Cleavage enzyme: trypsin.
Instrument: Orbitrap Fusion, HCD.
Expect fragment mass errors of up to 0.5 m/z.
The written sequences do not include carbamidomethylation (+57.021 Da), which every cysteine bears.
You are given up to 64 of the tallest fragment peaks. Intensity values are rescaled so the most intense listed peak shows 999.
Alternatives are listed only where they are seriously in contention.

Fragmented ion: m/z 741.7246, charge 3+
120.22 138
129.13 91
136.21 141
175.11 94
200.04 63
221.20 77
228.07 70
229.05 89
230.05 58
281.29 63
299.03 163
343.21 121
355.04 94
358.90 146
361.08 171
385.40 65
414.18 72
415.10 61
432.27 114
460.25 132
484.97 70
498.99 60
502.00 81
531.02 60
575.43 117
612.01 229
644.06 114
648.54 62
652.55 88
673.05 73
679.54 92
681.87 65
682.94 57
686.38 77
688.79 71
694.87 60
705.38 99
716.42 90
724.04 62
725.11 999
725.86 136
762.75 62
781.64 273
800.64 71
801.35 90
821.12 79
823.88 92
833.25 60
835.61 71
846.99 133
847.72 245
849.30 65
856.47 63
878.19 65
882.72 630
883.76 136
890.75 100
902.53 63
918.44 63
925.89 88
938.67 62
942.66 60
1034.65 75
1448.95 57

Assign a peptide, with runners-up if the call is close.
TGSDVAMIPEVANHLIASGGKR - 99%

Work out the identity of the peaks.
  175.11 y1
  228.07 b3-H2O
  343.21 b4-H2O or y3-NH3
  361.08 b4
  432.27 a5
  460.25 b5
  575.43 y6
  612.01 y12²⁺
  725.11 y14²⁺
  781.64 y15²⁺
  801.35 y8
  846.99 y16²⁺
  882.72 y17²⁺
  938.67 y9
  1034.65 y10-H2O
  1448.95 y14

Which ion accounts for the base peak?
m/z 725.11 is identified as y14²⁺, representing the last 14 residues (PEVANHLIASGGKR), charge 2+.

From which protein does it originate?
Octaprenyl diphosphate synthase (KEC54_17230, A0AAX3WCA5), residues 40 to 61; the same sequence is also encoded elsewhere (other genes: 2).

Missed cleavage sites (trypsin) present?
Cleavage did not occur after K21; the total is 1.